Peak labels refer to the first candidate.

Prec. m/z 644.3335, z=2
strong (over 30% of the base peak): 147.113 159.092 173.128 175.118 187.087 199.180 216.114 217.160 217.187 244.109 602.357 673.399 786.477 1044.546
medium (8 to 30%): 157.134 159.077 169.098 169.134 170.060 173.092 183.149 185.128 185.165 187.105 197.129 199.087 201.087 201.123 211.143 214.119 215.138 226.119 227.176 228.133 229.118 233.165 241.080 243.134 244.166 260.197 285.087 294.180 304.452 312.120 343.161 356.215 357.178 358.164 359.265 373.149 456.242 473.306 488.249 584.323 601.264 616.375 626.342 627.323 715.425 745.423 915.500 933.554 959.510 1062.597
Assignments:
- y1 +K, 147.113
- y2 +I, 260.197
- y3 +V, 359.265
- y4 +N, 473.306
- y5 +E, 602.357
- y6 +L, 715.425
- y7 +A, 786.477
- y8 +E, 915.500
- y9 +E, 1044.546
- b2 +GW, 244.109
- b3 +E, 373.149
- a2, 216.114
- int ENV, 343.161
- int LEN, 357.178
- int LENV, 456.242
- imm(W), 159.092
First choice: GWEEALENVIK, probability 0.99
PTMs: none; Molecular formula: C58H90N14O19; Precursor error: +1.4 ppm; Cleavages seen: 9 of 10; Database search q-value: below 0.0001; Source protein: HEAT repeat-containing protein 1 (HEATR1, Q9H583); Protein positions: 639-649; Taxon: Homo sapiens; Neutral mass: 1286.652 Da; Residues the ladder does not order: G1-W2

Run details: Organism(s): Homo sapiens. Recorded for this sample: material: cells; extract: streptavidin pull-down of biotinylated proteins. Digested with trypsin. The instrument was Q Exactive HF. The peak lists were processed by MaxQuant, which moves fragments of known charge to their 1+ m/z.